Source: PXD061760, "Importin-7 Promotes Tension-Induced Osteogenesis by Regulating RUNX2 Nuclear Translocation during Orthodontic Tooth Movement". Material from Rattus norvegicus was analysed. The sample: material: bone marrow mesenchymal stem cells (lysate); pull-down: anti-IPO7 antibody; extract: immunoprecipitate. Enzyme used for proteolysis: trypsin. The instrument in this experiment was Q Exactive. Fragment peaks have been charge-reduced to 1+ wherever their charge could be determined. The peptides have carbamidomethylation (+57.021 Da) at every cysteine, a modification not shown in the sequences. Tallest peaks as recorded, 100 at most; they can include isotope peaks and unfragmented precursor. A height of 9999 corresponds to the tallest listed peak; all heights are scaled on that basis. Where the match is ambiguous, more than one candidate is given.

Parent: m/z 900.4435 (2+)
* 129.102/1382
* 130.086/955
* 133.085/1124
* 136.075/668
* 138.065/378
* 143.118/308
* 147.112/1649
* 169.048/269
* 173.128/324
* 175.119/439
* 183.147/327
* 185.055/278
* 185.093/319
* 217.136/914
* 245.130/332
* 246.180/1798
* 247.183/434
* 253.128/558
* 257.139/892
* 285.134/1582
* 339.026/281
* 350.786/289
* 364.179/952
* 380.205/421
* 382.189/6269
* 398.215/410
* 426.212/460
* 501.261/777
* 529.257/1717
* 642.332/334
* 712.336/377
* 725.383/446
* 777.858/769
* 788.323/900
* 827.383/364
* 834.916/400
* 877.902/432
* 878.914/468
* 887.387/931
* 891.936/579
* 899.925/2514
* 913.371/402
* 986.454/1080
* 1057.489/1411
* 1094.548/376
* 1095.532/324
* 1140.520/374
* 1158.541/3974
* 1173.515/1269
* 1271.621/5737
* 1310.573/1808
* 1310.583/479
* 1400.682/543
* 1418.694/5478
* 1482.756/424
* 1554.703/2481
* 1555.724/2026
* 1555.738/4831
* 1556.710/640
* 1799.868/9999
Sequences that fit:
1. MLHFLTAVVGSTCDVK with a sodium ion in place of a proton (+21.982 Da) (unlocalised) (fairly confident, 90%)
Identified fragments: 129.10 = y1-H2O; 130.09 = y1-NH3; 147.11 = y1; 217.14 = a2; 245.13 = b2; 246.18 = y2; 247.18 = y2 13C; 257.14 = internal HF-CO; 285.13 = internal HF; 364.18 = b3-H2O; 382.19 = b3; 398.22 = internal LHF; 501.26 = a4; 529.26 = b4; 642.33 = b5; 725.38 = b6-H2O; 777.86 = b14++; 788.32 = y7; 827.38 = b15++; 834.92 = y15++; 887.39 = y8; 891.94 = precursor-NH3++; 986.45 = y9; 1057.49 = y10; 1140.52 = y11-H2O; 1158.54 = y11; 1271.62 = y12; 1400.68 = y13-H2O; 1418.69 = y13; 1554.70 = b14; 1555.74 = y14; 1799.87 = precursor